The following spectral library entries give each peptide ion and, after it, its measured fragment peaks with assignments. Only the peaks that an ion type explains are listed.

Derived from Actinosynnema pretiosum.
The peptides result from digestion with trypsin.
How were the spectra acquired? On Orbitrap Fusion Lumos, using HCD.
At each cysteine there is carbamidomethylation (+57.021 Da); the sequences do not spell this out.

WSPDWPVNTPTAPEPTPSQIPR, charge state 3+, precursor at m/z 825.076
[159.091,252] = imm(W)
[175.119,133] = y(1)
[255.145,124] = y(2)-17
[272.171,252] = y(2)
[274.118,75] = b(2)
[295.138,96] = int(NTP-18)
[300.119,81] = int(SPD)
[311.169,203] = int(PVN)
[313.149,247] = int(NTP)
[349.202,117] = y(6)^2
[371.171,80] = b(3)
[385.253,99] = y(3)
[399.167,155] = int(PDW)
[412.221,76] = int(PVNT)
[426.235,123] = int(PSQI)
[513.315,85] = y(4)
[600.347,162] = y(5)
[697.399,791] = y(6)
[798.447,112] = y(7)
[877.489,79] = y(8)-18
[895.501,1000] = y(8)
[1024.548,79] = y(9)
[1121.591,515] = y(10)
[1192.619,65] = y(11)
[1390.718,117] = y(13)
How sure: 99%

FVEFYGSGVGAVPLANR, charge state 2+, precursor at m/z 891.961
[120.081,683] = imm(F)
[136.075,292] = imm(Y)
[158.092,64] = y(1)-17
[175.119,389] = y(1)
[183.149,154] = int(PL-28)
[186.088,55] = int(AN)
[211.143,175] = int(PL)
[219.149,1000] = a(2)
[228.134,59] = int(VGA)
[229.116,142] = int(VE)
[247.143,640] = b(2)
[249.123,194] = int(EF-28)
[272.135,120] = y(2)-17
[277.117,155] = int(EF)
[282.182,172] = int(PLA)
[283.143,213] = int(FY-28)
[285.155,58] = int(GVGA)
[289.160,118] = y(2)
[311.138,127] = int(FY)
[343.171,125] = y(3)-17
[358.175,62] = b(3)-18
[360.199,110] = y(3)
[368.159,52] = int(FYG)
[376.186,292] = b(3)
[396.224,113] = int(PLAN)
[553.309,377] = y(5)-17
[570.335,686] = y(5)
[669.404,146] = y(6)
[740.439,69] = y(7)
[797.462,434] = y(8)
[896.529,81] = y(9)
[953.554,187] = y(10)
[954.557,196] = y(10)+i
[1040.583,137] = y(11)
[1097.606,440] = y(12)
[1098.607,461] = y(12)+i
[1260.674,162] = y(13)
How sure: 99%

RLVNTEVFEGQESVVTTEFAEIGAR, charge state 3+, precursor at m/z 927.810
[101.071,112] = imm(Q)
[102.055,102] = imm(E)
[120.081,425] = imm(F)
[158.092,107] = y(1)-17
[175.119,326] = y(1)
[186.087,259] = int(GQ)
[219.113,109] = int(FA)
[249.123,99] = int(FE-28)
[277.116,287] = int(FE)
[286.149,154] = y(3)-17
[297.118,168] = int(EGQ-18)
[303.176,213] = y(3)
[315.131,155] = int(EGQ)
[348.154,125] = int(EFA)
[399.236,127] = y(4)-17
[416.262,384] = y(4)
[483.305,111] = b(4)
[545.303,178] = y(5)
[584.346,97] = b(5)
[616.341,354] = y(6)
[685.397,219] = a(6)
[696.378,109] = b(6)-17
[713.396,877] = b(6)
[763.406,483] = y(7)
[795.425,100] = b(7)-17
[812.460,1000] = b(7)
[892.457,348] = y(8)
[931.539,373] = a(8)
[959.529,605] = b(8)
[993.502,387] = y(9)
[1060.573,338] = a(9)
[1071.552,113] = b(9)-17
[1088.571,694] = b(9)
[1094.547,696] = y(10)
[1117.601,120] = a(10)
[1145.603,334] = b(10)
[1193.616,687] = y(11)
[1273.648,196] = b(11)
[1292.682,126] = y(12)
[1379.725,159] = y(13)
[1471.722,170] = b(13)-18
How sure: 99%

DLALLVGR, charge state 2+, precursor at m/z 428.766
[112.087,18] = imm(R-17)
[157.133,73] = int(LA-28)
[158.092,65] = y(1)-17
[175.119,146] = y(1)
[185.128,116] = int(LA)
[185.165,65] = int(LV-28)
[199.180,53] = int(LL-28)
[201.123,1000] = a(2)
[213.159,28] = int(LV)
[215.114,123] = y(2)-17
[227.175,71] = int(LL)
[229.118,393] = b(2)
[232.140,86] = y(2)
[270.182,11] = int(LVG)
[298.212,108] = int(LAL)
[300.155,96] = b(3)
[314.182,96] = y(3)-17
[331.208,164] = y(3)
[444.292,300] = y(4)
[557.376,237] = y(5)
[628.413,354] = y(6)
How sure: 99%